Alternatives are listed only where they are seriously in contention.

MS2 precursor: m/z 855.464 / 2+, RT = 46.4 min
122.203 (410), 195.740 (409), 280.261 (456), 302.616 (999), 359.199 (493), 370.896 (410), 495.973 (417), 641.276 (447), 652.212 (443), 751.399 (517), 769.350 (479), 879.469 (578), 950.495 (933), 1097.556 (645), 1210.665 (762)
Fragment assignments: y3 (359.199); y6 (751.399); y7 (879.469); y8 (950.495); y9 (1097.556); y10 (1210.665)
Hits:
1. LAESVLFAQTYKPSR (high, 90%)
Monoisotopic mass: 1708.9148 Da
Cleavages seen: 6 of 14
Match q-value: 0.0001
Protein: Coatomer subunit beta' (ASPBRDRAFT_51863, A0A1L9UWZ5)
Protein's organism: Aspergillus brasiliensis
Measured neutral mass: 1708.913 Da

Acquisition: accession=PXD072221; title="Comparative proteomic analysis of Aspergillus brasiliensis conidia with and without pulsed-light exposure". Taxon: Aspergillus brasiliensis CBS 101740. Sample conditions: strain: CBS 101740; material: conidia; treatment: pulsed light; dose: 1.24 J/cm2. Enzyme used for proteolysis: trypsin. The data come from Q Exactive HF.